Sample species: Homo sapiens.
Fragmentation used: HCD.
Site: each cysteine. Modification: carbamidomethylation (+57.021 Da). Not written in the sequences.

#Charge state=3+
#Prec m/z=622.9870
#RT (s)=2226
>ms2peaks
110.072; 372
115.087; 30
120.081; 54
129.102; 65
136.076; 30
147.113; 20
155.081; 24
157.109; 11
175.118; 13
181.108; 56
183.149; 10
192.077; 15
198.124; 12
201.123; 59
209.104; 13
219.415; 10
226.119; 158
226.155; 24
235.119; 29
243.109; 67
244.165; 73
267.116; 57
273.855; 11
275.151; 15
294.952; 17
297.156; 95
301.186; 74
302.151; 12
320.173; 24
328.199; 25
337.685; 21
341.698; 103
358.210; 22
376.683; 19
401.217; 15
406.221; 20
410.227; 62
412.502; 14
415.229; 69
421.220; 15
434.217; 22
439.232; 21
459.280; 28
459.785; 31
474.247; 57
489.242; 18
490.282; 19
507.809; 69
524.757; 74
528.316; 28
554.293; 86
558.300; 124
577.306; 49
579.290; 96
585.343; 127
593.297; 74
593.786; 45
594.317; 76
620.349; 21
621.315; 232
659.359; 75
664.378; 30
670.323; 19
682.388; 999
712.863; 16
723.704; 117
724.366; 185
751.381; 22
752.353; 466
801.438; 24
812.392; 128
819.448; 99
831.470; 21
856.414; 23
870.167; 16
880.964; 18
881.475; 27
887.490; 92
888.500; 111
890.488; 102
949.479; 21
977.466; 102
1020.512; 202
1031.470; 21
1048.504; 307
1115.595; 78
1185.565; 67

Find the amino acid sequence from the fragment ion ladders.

The precursor m/z of 622.9870 at charge 3+ translates to a neutral mass of 1865.939 Da.

Start at 19.018 (water plus a proton) and follow the y series from the C-terminus:
y1 147.113: +128.095 = K
y2 244.165: +97.052 = P
y3 301.186: +57.021 = G
y4 358.210: +57.024 = G
y5 415.229: +57.019 = G
y6 528.316: +113.087 = L/I
y7 585.343: +57.027 = G
y8 682.388: +97.045 = P
y9 819.448: +137.060 = H
y10 890.488: +71.040 = A
y12 1115.595: +225.107 = possibly P + Q
Last y ion to whole peptide (MH+): 751.35 = a gap, not read here

Reading the b ions from the N-terminus, with a proton (1.007) as the start:
b2 320.173: +319.166 = possibly R + Y
b4 474.247: +154.074 = possibly G + P
b5 621.315: +147.068 = F
b6 752.353: +131.038 = M
b8 977.466: +225.113 = possibly P + Q
b9 1048.504: +71.038 = A
b10 1185.565: +137.061 = H

Sequence with mass gaps: <gap 319.166><gap 154.074>FM<gap 225.113>AHPGLGGGPK. Each L may be isoleucine.

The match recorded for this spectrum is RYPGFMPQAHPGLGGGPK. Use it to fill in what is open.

RY weighs 319.164, for the gap of 319.166.
PG weighs 154.074, for the gap of 154.074.
PQ weighs 225.111, for the gap of 225.113.
Its calculated mass is 1865.936 Da, and the precursor gives 1865.939.

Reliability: very strong, 99%
Marked peaks:
- y1, 147.11
- y2, 244.17
- y3, 301.19
- y4, 358.21
- y5, 415.23
- y6, 528.32
- y7, 585.34
- y8, 682.39
- y8++, 341.70
- y9, 819.45
- y9++, 410.23
- y10, 890.49
- y12, 1115.60
- y12++, 558.30
- b2, 320.17
- b4, 474.25
- b5, 621.32
- b6, 752.35
- b6++, 376.68
- b8, 977.47
- b8++, 489.24
- b9, 1048.50
- b9++, 524.76
- b10, 1185.57
- b12++, 670.32
- b16++, 812.39
- y1-H2O, 129.10
- y2-H2O, 226.16
- b5-H2O++, 302.15
- b9-NH3, 1031.47
- a6, 724.37
- a9, 1020.51
- internal-PG, 155.08
- internal-AH-CO, 181.11
- internal-PQ-CO, 198.12
- internal-AH, 209.10
- internal-PQ, 226.12
- internal-HP, 235.12
- internal-PQA, 297.16
- internal-PQAH, 434.22
- internal-PGLGGG, 439.23
- imm H, 110.07
- imm F, 120.08
- imm Y, 136.08